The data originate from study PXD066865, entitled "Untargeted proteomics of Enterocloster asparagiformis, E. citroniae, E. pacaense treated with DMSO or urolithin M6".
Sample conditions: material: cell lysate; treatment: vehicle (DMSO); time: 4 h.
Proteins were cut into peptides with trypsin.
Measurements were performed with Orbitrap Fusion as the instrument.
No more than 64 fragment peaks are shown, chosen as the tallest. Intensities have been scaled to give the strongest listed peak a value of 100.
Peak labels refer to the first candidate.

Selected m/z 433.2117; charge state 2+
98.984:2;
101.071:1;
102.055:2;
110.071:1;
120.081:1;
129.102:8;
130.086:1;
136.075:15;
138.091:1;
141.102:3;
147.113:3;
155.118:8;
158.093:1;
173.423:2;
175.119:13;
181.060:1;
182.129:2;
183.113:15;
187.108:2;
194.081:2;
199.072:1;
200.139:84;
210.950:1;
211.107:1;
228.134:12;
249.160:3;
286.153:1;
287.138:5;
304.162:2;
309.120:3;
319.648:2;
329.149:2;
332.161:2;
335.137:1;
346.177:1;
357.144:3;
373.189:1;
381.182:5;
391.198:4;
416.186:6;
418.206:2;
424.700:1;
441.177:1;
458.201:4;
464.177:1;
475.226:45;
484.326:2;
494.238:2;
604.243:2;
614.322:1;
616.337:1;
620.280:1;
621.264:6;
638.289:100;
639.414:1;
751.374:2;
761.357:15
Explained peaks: [(175.12, "y1+ +R"), (304.16, "y2+ +E"), (418.21, "y3+ +N"), (475.23, "y4+ +G"), (638.29, "y5+ +Y"), (319.65, "y5++"), (751.37, "y6+ +L"), (228.13, "b2+ +NL"), (391.20, "b3+ +Y"), (158.09, "y1-NH3+"), (286.15, "y2-H2O+"), (287.14, "y2-NH3+"), (458.20, "y4-NH3+"), (620.28, "y5-H2O+"), (621.26, "y5-NH3+"), (211.11, "b2-NH3+"), (373.19, "b3-H2O+"), (200.14, "a2+"), (424.70, "precursor-NH3++"), (335.14, "int. YGN"), (464.18, "int. YGNE"), (102.06, "Imm-E"), (136.08, "Imm-Y")]
Best hit: NLYGNER (0.99)
Formula: C36H56N12O13 | Calculated mass: 864.4090 Da | Matched intensity: 75% | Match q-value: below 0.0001 | Organism: Enterocloster hominis | Stretches of unproven order: none